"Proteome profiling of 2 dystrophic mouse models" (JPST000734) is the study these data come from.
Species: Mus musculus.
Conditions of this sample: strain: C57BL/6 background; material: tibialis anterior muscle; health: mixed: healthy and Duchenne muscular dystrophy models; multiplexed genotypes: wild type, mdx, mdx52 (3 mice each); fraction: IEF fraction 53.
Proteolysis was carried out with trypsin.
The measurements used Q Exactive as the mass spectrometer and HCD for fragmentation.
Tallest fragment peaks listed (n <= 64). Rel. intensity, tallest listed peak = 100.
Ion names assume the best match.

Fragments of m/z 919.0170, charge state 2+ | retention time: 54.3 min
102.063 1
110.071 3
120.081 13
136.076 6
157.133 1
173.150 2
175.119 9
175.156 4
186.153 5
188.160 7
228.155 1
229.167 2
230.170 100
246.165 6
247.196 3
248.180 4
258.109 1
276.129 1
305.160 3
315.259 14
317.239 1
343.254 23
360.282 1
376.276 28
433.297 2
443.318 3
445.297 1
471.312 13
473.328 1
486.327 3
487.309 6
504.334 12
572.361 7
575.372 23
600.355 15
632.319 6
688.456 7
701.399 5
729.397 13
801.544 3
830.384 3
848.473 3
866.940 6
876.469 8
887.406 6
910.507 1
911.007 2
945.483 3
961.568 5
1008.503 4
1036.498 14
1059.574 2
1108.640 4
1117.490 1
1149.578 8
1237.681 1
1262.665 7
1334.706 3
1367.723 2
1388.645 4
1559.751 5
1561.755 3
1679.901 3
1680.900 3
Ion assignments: cleaved tag 230.170 | y1+ 376.276 | y3+ 575.372 | b1+ 343.254 | b3+ 600.355 | b6+ 1036.498 | a1+ 315.259 | b2+ 471.312 | imm F 120.081 | b4+ 729.397 | y2+ 504.334 | b7+ 1149.578 | b5+ 876.469 | b8+ 1262.665 | y4+ 688.456 | a3+ 572.361 | y2-NH3+ 487.309 | a4+ 701.399 | y6+ 961.568 | a6+ 1008.503 | y7+ 1108.640 | a2+ 443.318 | a5+ 848.473 | y2-H2O+ 486.327 | y5+ 801.544 | p-NH3++ isotope 911.007 | p-NH3++ 910.507 | y8+ 1237.681 | internal QE 258.109
Rank 1: [TMT6plex]-LQEEFC[Carbamidomethyl]LIAQK[TMT6plex]
Conf.: 99%
Chemical formula: C77[13C]8H139N17[15N]2O23S | Matched intensity: 75% | Backbone bonds with an ion: 10 of 10 | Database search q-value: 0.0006 | From protein: Oxysterol-binding protein-related protein 6 (Osbpl6, Q8BXR9) | Position in protein: 399-409 | Taxon: Mus musculus | Neutral mass: 1836.019 Da | Order taken from the database: none